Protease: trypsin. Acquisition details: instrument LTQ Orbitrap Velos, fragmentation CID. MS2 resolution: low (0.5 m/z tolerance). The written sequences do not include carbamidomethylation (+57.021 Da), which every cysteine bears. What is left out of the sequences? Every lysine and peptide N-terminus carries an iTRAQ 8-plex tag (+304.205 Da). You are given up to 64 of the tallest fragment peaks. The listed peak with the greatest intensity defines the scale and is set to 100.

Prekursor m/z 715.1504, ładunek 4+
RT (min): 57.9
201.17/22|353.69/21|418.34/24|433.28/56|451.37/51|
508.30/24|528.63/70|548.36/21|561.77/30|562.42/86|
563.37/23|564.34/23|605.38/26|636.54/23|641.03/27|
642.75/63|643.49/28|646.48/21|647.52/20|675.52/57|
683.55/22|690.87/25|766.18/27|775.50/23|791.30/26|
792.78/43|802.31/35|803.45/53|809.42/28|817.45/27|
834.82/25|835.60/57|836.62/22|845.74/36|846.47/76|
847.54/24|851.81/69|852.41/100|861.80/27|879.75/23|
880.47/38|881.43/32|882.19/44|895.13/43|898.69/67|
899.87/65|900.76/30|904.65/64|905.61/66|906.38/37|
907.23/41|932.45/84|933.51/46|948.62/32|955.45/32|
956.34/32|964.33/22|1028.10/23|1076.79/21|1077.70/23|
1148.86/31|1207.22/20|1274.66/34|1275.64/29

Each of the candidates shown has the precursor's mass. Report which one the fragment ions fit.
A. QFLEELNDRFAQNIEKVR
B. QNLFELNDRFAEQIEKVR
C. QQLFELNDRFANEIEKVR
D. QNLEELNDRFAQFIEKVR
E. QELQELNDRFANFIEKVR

Option: E; peptide: QELQELNDRFANFIEKVR. How many b and y ions match? 13 for A, 14 for B, 15 for C, 15 for D and 26 for E.

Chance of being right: 0.99
Peak labels: 353.69 is y3^2, 418.34 is y4^2, 433.28 is b1, 548.36 is y6^2, 562.42 is b2, 563.37 is b2+i, 605.38 is y12^3 or y7^2, 641.03 is y8^2, 642.75 is y13^3, 675.52 is b3, 766.18 is y16^3, 775.50 is a4, 792.78 is y10^2, 803.45 is b4, 809.42 is y17^3, 835.60 is y4, 836.62 is y4+i, 882.19 is b12^2, 907.23 is y12^2, 932.45 is b5, 933.51 is b5+i, 948.62 is y5, 955.45 is b13^2, 1028.10 is y14^2, 1076.79 is b15^2, 1077.70 is y6-H2O, 1148.86 is y16^2, 1274.66 is b8, 1275.64 is b8+i